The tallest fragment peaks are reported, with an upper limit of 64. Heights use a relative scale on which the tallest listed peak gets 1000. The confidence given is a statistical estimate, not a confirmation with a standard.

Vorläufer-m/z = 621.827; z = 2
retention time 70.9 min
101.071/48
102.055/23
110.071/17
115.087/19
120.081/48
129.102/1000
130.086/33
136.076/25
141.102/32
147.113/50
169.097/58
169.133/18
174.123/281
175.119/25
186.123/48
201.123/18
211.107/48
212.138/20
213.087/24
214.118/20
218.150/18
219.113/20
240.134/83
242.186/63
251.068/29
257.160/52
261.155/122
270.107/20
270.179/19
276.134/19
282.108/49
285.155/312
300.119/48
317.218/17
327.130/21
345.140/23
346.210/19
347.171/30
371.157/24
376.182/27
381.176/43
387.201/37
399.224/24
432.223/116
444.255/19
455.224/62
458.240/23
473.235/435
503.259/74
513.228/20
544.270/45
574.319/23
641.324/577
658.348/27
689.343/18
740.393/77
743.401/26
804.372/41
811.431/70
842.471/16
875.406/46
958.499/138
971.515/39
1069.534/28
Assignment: [Carbamidomethyl]-VQFAVPAPDGGK (prob. 75%)
Observed mass: 1241.639 Da
Matched peaks: a1 = 129.102 | y7 = 641.324 | y5 = 473.235 | b2 = 285.155 | y10 = 958.499 | y3 = 261.155 | b3 = 432.223 | y8 = 740.393 | b4 = 503.259 | y9 = 811.431 | y5-H2O = 455.224 | int PA = 169.097 | a2 = 257.160 | y1 = 147.113 | imm. Q = 101.071 | imm. F = 120.081 | y2-H2O = 186.123 | y6 = 544.270 | int PAPD = 381.176 | y1-NH3 = 130.086 | int PA-CO = 141.102 | int QFA = 347.171 | y11-NH3 = 1069.534 | y4 = 376.182 | int PD = 213.087 | int PDGG = 327.130 | int FA = 219.113 | int PDG = 270.107 | int QF = 276.134

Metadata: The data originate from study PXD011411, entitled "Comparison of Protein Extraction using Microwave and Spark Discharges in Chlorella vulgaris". Source organism: Chlorella vulgaris. The sample: material: whole cells; treatment: spark discharge; extract: pellet; time: directly processed. Proteins were cut into peptides with trypsin. Recorded with HCD fragmentation (instrument: Q Exactive).